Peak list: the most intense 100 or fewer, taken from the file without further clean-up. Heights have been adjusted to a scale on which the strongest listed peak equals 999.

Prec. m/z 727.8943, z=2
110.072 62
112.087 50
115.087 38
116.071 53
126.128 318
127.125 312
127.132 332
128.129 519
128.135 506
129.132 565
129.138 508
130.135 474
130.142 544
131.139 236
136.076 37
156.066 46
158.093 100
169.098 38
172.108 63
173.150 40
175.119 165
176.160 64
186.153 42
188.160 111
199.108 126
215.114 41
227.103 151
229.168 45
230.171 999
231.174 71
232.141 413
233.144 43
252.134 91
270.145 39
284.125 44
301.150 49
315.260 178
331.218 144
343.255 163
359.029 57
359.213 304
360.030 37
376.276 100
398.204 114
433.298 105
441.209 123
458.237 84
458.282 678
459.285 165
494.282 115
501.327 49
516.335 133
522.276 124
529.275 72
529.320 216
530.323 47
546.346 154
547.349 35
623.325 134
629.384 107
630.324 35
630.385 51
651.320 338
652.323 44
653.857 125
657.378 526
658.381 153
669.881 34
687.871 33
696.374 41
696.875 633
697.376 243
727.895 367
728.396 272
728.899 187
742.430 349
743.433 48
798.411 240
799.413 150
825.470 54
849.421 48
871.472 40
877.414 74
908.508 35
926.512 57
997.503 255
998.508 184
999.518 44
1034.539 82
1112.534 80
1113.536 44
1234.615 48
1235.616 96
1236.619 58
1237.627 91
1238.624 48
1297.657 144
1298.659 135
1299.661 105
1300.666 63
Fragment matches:
m/z 175.119: y1
m/z 232.141: y2
m/z 458.237: y4
m/z 529.275: y5
m/z 630.324: y6
m/z 798.411: y8
m/z 997.503: y10
m/z 1112.534: y11
m/z 343.255: b1
m/z 458.282: b2
m/z 529.320: b3
m/z 657.378: b4
m/z 825.470: b6
m/z 926.512: b7
m/z 158.093: y1-NH3
m/z 215.114: y2-NH3
m/z 441.209: y4-NH3
m/z 908.508: b7-H2O
m/z 315.260: a1
m/z 501.327: a3
m/z 629.384: a4
m/z 727.895: precursor^2+
m/z 252.134: int. PAT-H2O
m/z 270.145: int. PAT
m/z 284.125: int. PEG
m/z 398.204: int. QPAT
m/z 112.087: imm(R-NH3)
m/z 230.171: cleaved tag
m/z 126.128: reporter ion
m/z 127.125: reporter ion
m/z 127.132: reporter ion
m/z 128.129: reporter ion
m/z 128.135: reporter ion
m/z 129.132: reporter ion
m/z 129.138: reporter ion
m/z 130.135: reporter ion
m/z 130.142: reporter ion
m/z 131.139: reporter ion
m/z 231.174: cleaved tag M+1
m/z 233.144: y2 M+1
m/z 459.285: b2 M+1
m/z 530.323: b3 M+1
m/z 630.385: a4 M+1
m/z 658.381: b4 M+1
m/z 728.396: precursor^2+ M+1
m/z 728.899: precursor^2+ M+2
m/z 799.413: y8 M+1
m/z 998.508: y10 M+1
m/z 999.518: y10 M+2
m/z 1113.536: y11 M+1
Candidate: [TMT6plex]-LDAQPATAPEGR (secure)
Modifications: a TMT 6/10/11-plex tag on the N-terminus; Mass error: +0.9 ppm; Explained intensity: 68%; Bond coverage: 9 of 11; Protein match: Tumor necrosis factor alpha-induced protein 2 (Tnfaip2, Q61333); Residues: 236-247; Organism: Mus musculus; Observed mass: 1453.774 Da; Stretches of unproven order: P5-A6, P9-E10

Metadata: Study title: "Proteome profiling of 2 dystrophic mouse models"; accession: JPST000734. Organism(s): Mus musculus. The sample: strain: C57BL/6 background; material: tibialis anterior muscle; health: mixed: healthy and Duchenne muscular dystrophy models; multiplexed genotypes: wild type, mdx, mdx52 (3 mice each); fraction: IEF fraction 33. The sample was digested using trypsin. Run on Q Exactive, fragmented with HCD.